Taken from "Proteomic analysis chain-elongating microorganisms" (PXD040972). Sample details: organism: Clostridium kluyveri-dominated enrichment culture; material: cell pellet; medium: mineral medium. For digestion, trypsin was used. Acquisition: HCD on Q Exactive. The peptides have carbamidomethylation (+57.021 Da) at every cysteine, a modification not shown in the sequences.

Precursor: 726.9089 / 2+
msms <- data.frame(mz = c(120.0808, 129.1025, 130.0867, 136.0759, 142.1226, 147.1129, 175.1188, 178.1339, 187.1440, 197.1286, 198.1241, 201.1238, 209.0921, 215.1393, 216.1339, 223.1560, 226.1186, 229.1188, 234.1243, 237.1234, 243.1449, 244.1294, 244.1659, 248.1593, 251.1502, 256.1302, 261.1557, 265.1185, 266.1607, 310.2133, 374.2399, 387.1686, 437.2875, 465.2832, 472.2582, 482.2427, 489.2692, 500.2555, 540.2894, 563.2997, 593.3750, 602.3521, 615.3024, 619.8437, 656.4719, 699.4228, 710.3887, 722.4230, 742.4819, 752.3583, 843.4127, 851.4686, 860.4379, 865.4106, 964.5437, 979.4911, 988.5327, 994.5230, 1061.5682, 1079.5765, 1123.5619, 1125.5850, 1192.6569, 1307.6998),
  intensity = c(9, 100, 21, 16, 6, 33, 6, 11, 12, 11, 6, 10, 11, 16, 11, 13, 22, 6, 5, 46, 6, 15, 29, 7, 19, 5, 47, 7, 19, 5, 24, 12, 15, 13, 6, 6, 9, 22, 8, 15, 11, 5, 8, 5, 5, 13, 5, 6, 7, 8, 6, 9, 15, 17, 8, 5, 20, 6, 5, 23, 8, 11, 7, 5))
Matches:
* LTLHKEELDINK (prob. 0.99)
Chemical formula: C64H109N17O21; Precursor mass error: +3.3 ppm; Bond coverage: 10 of 11; Measured neutral mass: 1451.803 Da; Residues whose order the peaks leave open: L1-T2
Marked peaks: {"147.1129": "y1", "261.1557": "y2", "374.2399": "y3", "489.2692": "y4", "602.3521": "y5", "860.4379": "y7", "988.5327": "y8", "1125.5850": "y9", "563.2997": "y9++", "619.8437": "y10++", "215.1393": "b2", "465.2832": "b4", "593.3750": "b5", "722.4230": "b6", "851.4686": "b7", "964.5437": "b8", "1079.5765": "b9", "540.2894": "b9++", "1192.6569": "b10", "129.1025": "y1-H2O", "130.0867": "y1-NH3", "243.1449": "y2-H2O", "244.1294": "y2-NH3", "843.4127": "y7-NH3", "197.1286": "b2-H2O", "310.2133": "b3-H2O", "1061.5682": "b9-H2O", "187.1440": "a2", "437.2875": "a4", "201.1238": "internal-LD-CO", "223.1560": "internal-LH-CO", "229.1188": "internal-LD", "251.1502": "internal-LH", "266.1607": "internal-HK"}